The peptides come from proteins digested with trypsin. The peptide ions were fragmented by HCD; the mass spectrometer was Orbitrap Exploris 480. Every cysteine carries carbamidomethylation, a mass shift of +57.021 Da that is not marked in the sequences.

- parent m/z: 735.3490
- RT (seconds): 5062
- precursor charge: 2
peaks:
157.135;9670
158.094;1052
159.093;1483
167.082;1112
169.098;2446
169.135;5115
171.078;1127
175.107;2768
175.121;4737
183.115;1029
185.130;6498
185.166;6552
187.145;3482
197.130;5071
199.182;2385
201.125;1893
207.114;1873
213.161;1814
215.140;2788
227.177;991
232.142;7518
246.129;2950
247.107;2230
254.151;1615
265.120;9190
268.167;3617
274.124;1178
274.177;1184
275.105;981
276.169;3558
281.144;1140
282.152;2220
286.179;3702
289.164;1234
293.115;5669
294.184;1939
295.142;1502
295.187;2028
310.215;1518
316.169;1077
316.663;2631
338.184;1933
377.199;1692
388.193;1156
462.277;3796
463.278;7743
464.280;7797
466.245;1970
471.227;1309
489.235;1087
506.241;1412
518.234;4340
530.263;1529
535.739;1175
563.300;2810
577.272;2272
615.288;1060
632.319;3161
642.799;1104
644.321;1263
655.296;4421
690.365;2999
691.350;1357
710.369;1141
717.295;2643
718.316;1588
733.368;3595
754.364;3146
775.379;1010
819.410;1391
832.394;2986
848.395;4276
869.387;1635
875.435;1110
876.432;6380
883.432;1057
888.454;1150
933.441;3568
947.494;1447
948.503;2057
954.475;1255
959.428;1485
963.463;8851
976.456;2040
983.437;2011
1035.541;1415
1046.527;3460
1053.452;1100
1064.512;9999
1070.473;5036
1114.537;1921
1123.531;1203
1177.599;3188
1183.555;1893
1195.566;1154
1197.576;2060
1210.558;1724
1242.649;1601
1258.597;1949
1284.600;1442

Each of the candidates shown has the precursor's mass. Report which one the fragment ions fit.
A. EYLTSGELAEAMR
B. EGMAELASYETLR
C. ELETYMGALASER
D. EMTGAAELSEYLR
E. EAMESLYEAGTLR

Answer: A
How many b and y ions match? 10 for A, 1 for B, 1 for C, 1 for D and 1 for E.

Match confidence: probable, 90%
Assignments: y1-NH3 (158.09), y1 (175.12), a2 (265.12), b2-H2O (275.11), b2 (293.12), y3 (377.20), b3-H2O (388.19), b4-H2O (489.24), y4 (506.24), y6 (690.37), y7 (819.41), y8 (876.43), y9 (963.46), y10 (1064.51), y11 (1177.60)